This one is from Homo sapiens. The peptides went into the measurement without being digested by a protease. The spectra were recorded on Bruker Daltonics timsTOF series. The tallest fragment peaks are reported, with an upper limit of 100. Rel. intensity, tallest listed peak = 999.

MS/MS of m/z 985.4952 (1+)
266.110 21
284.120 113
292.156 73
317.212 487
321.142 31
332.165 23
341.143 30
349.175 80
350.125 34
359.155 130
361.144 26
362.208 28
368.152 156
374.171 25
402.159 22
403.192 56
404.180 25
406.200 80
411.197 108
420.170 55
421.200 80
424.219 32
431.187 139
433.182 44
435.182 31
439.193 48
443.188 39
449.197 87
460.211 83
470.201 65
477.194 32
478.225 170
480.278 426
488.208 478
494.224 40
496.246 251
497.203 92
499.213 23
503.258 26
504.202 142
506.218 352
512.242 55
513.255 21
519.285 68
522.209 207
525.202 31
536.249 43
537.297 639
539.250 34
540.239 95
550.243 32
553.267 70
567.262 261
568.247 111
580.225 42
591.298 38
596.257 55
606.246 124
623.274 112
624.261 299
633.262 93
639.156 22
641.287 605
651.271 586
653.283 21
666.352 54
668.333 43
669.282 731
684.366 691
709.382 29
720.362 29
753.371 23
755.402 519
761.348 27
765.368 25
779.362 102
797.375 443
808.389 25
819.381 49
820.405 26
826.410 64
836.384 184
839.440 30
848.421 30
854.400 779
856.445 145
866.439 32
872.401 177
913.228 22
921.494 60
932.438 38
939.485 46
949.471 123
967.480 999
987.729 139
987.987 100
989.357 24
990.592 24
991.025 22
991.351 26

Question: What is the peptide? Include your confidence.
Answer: ETAFGYKGL
Reliability: firm, 99%

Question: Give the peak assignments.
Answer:
prec-H2O 967.480
b(8) 854.400
b(6) 669.282
y(6) 684.366
y(5) 537.297
a(6) 641.287
b(6)-H2O 651.271
y(7) 755.402
y(3) 317.212
b(5)-H2O 488.208
b(7) 797.375
y(4) 480.278
b(5) 506.218
int(FGYK) 496.246
b(8)-H2O 836.384
a(5) 478.225
int(FGY) 368.152
y(8) 856.445
b(4)-H2O 431.187
b(7)-H2O 779.362
b(4) 449.197
a(4) 421.200
int(GYKG) 406.200
a(8) 826.410
int(AFGY) 439.193

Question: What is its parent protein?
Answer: Histone acetyltransferase type B catalytic subunit (HAT1, O14929), residues 64 to 72.